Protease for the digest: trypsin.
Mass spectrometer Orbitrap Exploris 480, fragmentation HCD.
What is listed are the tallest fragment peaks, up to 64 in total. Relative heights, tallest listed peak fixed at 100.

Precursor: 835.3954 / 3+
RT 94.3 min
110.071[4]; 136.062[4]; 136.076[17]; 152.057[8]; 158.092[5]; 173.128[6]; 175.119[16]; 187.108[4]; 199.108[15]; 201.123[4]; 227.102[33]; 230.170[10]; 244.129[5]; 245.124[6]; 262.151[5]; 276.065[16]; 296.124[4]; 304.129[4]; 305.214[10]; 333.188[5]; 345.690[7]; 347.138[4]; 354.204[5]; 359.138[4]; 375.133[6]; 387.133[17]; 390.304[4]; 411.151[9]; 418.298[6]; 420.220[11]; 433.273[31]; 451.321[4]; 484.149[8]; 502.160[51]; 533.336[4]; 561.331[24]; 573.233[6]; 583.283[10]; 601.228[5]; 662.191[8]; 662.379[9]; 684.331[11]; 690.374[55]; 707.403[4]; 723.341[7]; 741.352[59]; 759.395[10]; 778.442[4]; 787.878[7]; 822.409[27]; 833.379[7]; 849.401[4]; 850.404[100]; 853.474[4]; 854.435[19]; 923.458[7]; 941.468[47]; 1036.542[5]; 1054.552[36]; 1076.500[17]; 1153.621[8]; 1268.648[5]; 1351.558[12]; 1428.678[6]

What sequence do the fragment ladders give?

Precursor m/z 835.3954, charge 3+, neutral mass 2503.164 Da.

y-ion series, C-terminus onward, starting at 19.018 (water plus a proton):
y1 175.119: +156.101 = R
y2 262.151: +87.032 = S
y3 333.188: +71.037 = A
y4 420.220: +87.032 = S
y5 583.283: +163.063 = Y
y6 684.331: +101.048 = T
y7 741.352: +57.021 = G
y8 854.435: +113.083 = L/I
y9 941.468: +87.033 = S
y10 1054.552: +113.084 = L/I
y11 1153.621: +99.069 = V
y12 1268.648: +115.027 = D
y13 1428.678: +160.030 = C(+57.02)
MH+ exceeds the last y ion by 1075.49, corresponding to an unresolved gap

Beginning at a proton (1.007), read the b ions from the N-terminus:
b1 433.273: +432.266 = Q with the terminal +304.21
b2 561.331: +128.058 = Q
b3 690.374: +129.043 = E
b4 850.404: +160.030 = C(+57.02)
b6 1076.500: +226.096 = perhaps E + P (order unknown)
b8 1351.558: +275.058 = perhaps C(+57.02) + D (order unknown)

Sequence with mass gaps: (tmtpro)-QQEC(cam)[226.096]C(cam)DVLSLGTYSASR. Each L may be isoleucine.

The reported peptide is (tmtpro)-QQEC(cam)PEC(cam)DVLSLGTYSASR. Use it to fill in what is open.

226.096 = PE (calculated 226.095)
Total: 2503.164 Da calculated, 2503.164 Da from the precursor.

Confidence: 99%
Labelled peaks: 136.076 is immonium Y, 158.092 is y1-NH3, 173.128 is int. LS-CO, 175.119 is y1, 199.108 is int. PE-CO, 201.123 is int. LS, 227.102 is int. PE, 245.124 is y2-NH3, 262.151 is y2, 276.065 is int. C(cam)D, 305.214 is tag ion, 333.188 is y3, 375.133 is int. C(cam)DV, 387.133 is int. EC(cam)P, 420.220 is y4, 433.273 is b1, 502.160 is int. PEC(cam)D, 533.336 is a2, 561.331 is b2, 583.283 is y5, 601.228 is int. PEC(cam)DV, 662.379 is a3, 684.331 is y6, 690.374 is b3, 723.341 is y7-H2O, 741.352 is y7, 822.409 is a4, 833.379 is b4-NH3, 850.404 is b4, 854.435 is y8, 923.458 is y9-H2O, 941.468 is y9, 1036.542 is y10-H2O, 1054.552 is y10, 1076.500 is b6, 1153.621 is y11, 1268.648 is y12, 1351.558 is b8, 1428.678 is y13